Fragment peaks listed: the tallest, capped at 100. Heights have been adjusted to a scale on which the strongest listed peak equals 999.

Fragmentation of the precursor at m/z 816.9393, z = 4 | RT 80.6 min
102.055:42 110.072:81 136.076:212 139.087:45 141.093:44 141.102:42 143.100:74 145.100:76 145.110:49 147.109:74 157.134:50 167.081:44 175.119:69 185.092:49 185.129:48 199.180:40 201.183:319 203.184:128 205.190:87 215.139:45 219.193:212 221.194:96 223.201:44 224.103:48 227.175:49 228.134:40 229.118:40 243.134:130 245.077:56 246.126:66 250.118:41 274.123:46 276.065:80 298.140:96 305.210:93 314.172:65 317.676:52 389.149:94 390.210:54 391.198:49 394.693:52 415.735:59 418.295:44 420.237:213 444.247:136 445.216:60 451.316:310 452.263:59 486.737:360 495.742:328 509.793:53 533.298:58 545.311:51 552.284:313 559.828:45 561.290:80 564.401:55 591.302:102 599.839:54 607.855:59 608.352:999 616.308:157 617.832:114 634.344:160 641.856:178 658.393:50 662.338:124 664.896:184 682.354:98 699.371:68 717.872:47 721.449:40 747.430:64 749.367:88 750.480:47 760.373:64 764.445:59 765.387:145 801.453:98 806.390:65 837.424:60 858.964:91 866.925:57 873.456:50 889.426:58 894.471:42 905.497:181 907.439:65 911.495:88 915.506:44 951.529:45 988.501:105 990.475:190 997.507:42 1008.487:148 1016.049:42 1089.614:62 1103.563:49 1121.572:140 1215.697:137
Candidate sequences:
1) (itraq8)-GGNTLTGLALNYIFENSFK(itraq8)PEAGSR (probable)
Modifications: an iTRAQ 8-plex tag on the N-terminus and an iTRAQ 8-plex tag on K19; Precursor error: -3.6 ppm; Matched intensity: 13%; Bond coverage: 9 of 24; Neutral mass: 3263.728 Da; Residues the ladder does not order: G1-N3, T6-G7, L8-A9, L10-N16, S17-K19, P20-E21, A22-S24
Matched peaks:
102.055: Imm-E
136.076: Imm-Y
175.119: y1
390.210: y4
533.298: b3
616.308: y6
634.344: b4
641.856: y9^2
747.430: b5
905.497: b7
911.495: y22^3
1089.614: b9
Probably mixed in: (itraq8)-DGNASGTTLLEALDC(cam)ILPPTRPTDK(itraq8)/4 at m/z 816.69, with y1 451.316, b3 591.302, b4 662.338, y4 764.445, b6 806.390, b7 907.439, b8 1008.487, b9 1121.572, y8 1215.697

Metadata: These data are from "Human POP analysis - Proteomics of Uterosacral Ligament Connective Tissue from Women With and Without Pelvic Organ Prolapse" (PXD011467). The sample material stems from Homo sapiens. Sample details: material: uterosacral ligament connective tissue. The protease here was trypsin. Instrument = Q Exactive.